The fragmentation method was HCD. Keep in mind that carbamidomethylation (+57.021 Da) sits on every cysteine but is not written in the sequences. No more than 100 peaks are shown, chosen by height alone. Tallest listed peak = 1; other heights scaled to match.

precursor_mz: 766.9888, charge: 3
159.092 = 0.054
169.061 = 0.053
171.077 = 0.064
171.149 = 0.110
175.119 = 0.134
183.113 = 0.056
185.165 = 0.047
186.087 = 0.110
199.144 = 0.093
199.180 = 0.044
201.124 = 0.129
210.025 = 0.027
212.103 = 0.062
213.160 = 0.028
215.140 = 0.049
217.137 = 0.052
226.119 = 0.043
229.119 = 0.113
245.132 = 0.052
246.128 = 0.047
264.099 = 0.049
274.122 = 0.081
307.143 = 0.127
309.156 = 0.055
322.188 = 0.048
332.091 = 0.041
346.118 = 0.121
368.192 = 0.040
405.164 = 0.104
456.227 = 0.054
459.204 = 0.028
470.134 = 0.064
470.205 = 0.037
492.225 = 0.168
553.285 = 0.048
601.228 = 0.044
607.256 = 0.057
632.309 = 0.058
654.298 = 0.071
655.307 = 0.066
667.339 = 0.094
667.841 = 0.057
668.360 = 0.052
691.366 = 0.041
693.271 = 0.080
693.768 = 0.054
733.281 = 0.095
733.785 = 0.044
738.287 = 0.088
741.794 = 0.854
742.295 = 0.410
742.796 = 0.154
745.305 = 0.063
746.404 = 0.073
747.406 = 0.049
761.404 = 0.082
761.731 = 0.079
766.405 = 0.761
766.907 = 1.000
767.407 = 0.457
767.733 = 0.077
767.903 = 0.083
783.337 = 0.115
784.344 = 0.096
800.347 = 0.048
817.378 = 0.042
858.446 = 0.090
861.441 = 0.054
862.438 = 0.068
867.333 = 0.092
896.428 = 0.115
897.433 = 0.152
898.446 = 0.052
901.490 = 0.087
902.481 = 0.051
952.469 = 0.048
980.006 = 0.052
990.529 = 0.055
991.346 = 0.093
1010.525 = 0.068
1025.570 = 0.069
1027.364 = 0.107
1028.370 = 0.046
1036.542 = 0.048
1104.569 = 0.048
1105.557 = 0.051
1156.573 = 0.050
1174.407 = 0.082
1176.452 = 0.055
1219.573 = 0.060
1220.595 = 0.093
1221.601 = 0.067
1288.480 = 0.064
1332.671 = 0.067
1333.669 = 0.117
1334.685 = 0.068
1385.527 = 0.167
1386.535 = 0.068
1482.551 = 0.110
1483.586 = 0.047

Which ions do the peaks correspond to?
307.143 [y2]; 492.225 [y4]; 607.256 [y5]; 738.287 [y6]; 867.333 [y7]; 1027.364 [y8]; 1288.480 [y10]; 1385.527 [y11]; 693.271 [y11(2+)]; 741.794 [y12(2+)]; 186.087 [b2]; 346.118 [b3]; 459.204 [b4]; 817.378 [b7]; 733.281 [y12-NH3(2+)]; 169.061 [b2-NH3]; 800.347 [b7-NH3]; 309.156 [NPP internal]; 405.164 [CLM internal]; 456.227 [MLNP internal]; 693.768 [y11(2+) M+1]; 733.785 [y12-NH3(2+) M+1]; 742.295 [y12(2+) M+1]; 742.796 [y12(2+) M+2]; 1028.370 [y8 M+1]; 1386.535 [y11 M+1]

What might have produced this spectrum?
GQCLMLNPPNFCEMDGQCK [firm, 99%]

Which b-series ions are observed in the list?
b2, b3, b4 and b7.

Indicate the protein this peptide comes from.
Antileukoproteinase (SLPI, P03973), residues 94 to 112.